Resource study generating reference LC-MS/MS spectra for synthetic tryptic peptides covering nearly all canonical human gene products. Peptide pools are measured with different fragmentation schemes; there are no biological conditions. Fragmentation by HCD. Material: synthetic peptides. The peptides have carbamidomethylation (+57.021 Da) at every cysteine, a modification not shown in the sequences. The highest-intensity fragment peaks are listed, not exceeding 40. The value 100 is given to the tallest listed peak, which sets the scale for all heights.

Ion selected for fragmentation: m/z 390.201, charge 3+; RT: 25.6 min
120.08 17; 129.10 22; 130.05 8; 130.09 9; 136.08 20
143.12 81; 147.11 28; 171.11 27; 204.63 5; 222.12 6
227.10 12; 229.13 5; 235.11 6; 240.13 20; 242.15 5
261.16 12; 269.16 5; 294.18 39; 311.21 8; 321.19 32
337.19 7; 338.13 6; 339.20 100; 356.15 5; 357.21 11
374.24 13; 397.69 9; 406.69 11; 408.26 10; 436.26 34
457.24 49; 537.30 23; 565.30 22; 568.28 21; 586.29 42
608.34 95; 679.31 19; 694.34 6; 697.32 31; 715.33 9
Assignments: y1 +K = 147.11, y2 +F = 294.18, y3 +Y = 457.24, y3++ = 229.13, y4 +E = 586.29, y5 +E = 715.33, y6++ +P = 406.69, b3 +EKV = 357.21, y1-H2O = 129.10, y1-NH3 = 130.09, y4-H2O = 568.28, y5-H2O = 697.32, y6-H2O++ = 397.69, b2-H2O = 240.13, b3-H2O = 339.20, b4-H2O = 436.26, b5-H2O = 565.30, b6-H2O = 694.34, internal PE = 227.10, internal PEE-H2O = 338.13, internal PEE = 356.15, imm. F = 120.08, imm. Y = 136.08
Candidate: EKVPEEYFK 0.99
Formula: C55H81N11O17; Theoretical neutral mass: 1167.5812 Da; Intensity explained: 59%; Bonds covered: 6 of 8; Order not shown by the fragments: E1-V3